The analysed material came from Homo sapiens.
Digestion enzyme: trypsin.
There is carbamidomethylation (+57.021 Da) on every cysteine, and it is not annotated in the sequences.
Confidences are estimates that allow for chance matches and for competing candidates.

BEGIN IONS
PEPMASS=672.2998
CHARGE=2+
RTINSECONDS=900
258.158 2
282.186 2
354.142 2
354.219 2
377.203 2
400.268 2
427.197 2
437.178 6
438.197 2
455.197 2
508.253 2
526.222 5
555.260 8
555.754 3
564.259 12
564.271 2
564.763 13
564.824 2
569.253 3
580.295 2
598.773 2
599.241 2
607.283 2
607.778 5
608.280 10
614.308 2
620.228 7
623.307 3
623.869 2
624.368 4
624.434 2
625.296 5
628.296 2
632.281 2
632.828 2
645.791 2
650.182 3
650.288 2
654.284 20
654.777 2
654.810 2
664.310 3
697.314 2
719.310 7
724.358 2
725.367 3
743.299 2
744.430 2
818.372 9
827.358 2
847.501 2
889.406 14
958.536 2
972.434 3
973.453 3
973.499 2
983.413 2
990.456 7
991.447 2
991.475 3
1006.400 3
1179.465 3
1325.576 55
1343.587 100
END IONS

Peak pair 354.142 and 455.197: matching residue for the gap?
That is a gap of 101.055, so it matches threonine (T) (residue mass 101.048).

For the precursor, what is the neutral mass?
1342.585 Da. Working: subtract the proton mass 1.00728 from the m/z, then multiply by 2.

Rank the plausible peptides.
- ESHTAVVY(+79.97)TEK, 99%

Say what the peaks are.
b3 (354.14) | y3 (377.20) | a4 (427.20) | b4-H2O (437.18) | b4 (455.20) | b5 (526.22) | y9-H2O++ (555.26) | y9-NH3++ (555.75) | y9++ (564.26) | y9++ isotope (564.76) | y10-H2O++ (598.77) | b10++ (599.24) | b6-H2O (607.28) | y10++ (607.78) | y4 (620.23) | prec-H3PO4++ (623.31) | b6 (625.30) | y5 (719.31) | b7 (724.36) | y6 (818.37) | y7 (889.41) | y8-H2O (972.43) | y8 (990.46) | b10-H2O (1179.47) | prec (1343.59)

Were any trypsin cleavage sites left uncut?
Missed cleavages: none.

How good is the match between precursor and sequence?
The calculated value is m/z 672.2976, and the resulting error is +3.3 ppm.

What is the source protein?
Host cell factor 1 (HCFC1, P51610), residues 201 to 211.